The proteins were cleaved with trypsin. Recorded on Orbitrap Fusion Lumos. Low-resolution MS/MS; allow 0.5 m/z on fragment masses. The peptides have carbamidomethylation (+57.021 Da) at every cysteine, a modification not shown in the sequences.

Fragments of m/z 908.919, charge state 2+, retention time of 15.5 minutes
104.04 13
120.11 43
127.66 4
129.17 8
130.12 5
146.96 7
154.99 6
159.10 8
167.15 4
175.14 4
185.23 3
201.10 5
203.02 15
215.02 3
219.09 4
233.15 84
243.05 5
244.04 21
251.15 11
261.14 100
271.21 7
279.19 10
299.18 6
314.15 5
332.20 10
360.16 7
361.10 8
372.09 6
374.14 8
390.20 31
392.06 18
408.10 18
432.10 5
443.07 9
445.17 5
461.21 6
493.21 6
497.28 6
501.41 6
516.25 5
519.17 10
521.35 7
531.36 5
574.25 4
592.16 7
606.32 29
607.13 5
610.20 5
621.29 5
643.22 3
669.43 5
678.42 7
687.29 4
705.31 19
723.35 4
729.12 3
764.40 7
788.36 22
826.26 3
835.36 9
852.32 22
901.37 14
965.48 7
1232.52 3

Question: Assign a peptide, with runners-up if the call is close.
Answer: LFMEMAELM(ox)VSEGWK
Confidence: 98%

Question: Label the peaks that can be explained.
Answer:
* 146.96 = y1
* 390.20 = y3
* 519.17 = y4
* 606.32 = y5
* 261.14 = b2
* 392.06 = b3
* 521.35 = b4
* 723.35 = b6
* 372.09 = y3-H2O
* 687.29 = y6-H2O
* 835.36 = y7-NH3
* 243.05 = b2-H2O
* 374.14 = b3-H2O
* 233.15 = a2
* 493.21 = a4
* 705.31 = y6 or b6-H2O
* 852.32 = y7 or b7
* 104.04 = Imm-M
* 120.11 = Imm-F
* 159.10 = Imm-W
* 607.13 = y5 isotope

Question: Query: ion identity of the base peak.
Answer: Ion b2 is the peak at m/z 261.14: the first 2 residues (LF), charge 1+.

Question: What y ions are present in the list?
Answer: y1, y3, y4 and y5.